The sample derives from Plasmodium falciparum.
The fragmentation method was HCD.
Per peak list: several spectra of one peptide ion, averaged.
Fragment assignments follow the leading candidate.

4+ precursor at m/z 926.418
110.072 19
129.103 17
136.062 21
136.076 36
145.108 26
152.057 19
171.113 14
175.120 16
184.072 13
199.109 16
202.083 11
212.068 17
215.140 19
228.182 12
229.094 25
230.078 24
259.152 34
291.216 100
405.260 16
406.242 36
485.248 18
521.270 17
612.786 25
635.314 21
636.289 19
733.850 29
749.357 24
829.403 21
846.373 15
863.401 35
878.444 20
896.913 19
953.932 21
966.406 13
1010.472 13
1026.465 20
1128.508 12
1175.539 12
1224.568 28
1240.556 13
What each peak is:
  291.216 y1
  136.076 immonium Y
  406.242 y2
  863.401 y6
  259.152 b1
  733.850 b10 2+
  1224.568 y9
  145.108 tag ion
  229.094 int. NN
  612.786 y9 2+
  230.078 int. ND
  749.357 y5
  635.314 y4
  953.932 b14 2+
  1026.465 y7
  215.140 int. LT
  896.913 b13 2+
  636.289 b14 3+
  110.072 immonium H
  485.248 b3
  521.270 y3
  199.109 int. PT
  846.373 y6-NH3
  171.113 int. PT-CO
  966.406 b7
  1010.472 b15 2+
  1175.539 b18 2+
  202.083 int. ND-CO
Suggested sequence: (+144.10)-NPEHNDDNNK(+144.10)PNDNLTNDEPTYNNNDDK(+144.10)
ID confidence: very strong
Other contenders: none
Theoretical neutral mass: 3701.6428 Da | Intensity explained: 78% | Bond coverage: 16 of 27